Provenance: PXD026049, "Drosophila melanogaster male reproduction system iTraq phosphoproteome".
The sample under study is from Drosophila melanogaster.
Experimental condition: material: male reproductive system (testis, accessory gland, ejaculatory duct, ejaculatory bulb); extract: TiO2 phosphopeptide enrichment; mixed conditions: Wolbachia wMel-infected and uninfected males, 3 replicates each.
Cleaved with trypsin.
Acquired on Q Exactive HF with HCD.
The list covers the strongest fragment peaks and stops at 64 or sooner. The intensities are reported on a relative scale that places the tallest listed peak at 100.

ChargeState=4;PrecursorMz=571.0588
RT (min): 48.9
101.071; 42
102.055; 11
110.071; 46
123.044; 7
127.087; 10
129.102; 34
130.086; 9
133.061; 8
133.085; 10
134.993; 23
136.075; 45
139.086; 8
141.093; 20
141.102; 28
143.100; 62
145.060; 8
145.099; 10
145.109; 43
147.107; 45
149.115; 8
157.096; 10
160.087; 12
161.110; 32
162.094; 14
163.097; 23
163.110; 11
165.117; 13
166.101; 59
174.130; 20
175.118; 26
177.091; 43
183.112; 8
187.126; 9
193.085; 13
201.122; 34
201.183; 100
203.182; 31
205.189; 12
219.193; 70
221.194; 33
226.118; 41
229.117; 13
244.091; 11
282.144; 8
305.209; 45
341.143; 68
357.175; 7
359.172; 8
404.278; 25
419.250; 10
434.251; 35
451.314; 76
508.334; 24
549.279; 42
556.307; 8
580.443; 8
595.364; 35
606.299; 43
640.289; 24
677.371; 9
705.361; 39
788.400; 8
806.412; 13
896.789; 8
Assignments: y1 +K[iTRAQ8plex] 451.314; y2 +G 508.334; y3 +S 595.364; b1 +[iTRAQ8plex]-E 434.251; b2 +N[Deamidated] 549.279; b3 +G 606.299; b4 +V 705.361; b5 +T 806.412; b5-18 788.400; a4 677.371; imm(Q) 101.071; imm(E) 102.055; tag ion 305.209
Best match: [iTRAQ8plex]-EN[Deamidated]GVTPQDLADLQSGK[iTRAQ8plex], probability 0.99
Mods: an iTRAQ 8-plex tag on the N-terminus, deamidation on N2 and an iTRAQ 8-plex tag on K16
Precursor error: +0.1 ppm
Bonds covered: 8 of 15
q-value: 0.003
Taxon: Drosophila melanogaster
Order not fixed by the main ion series: P6-Q13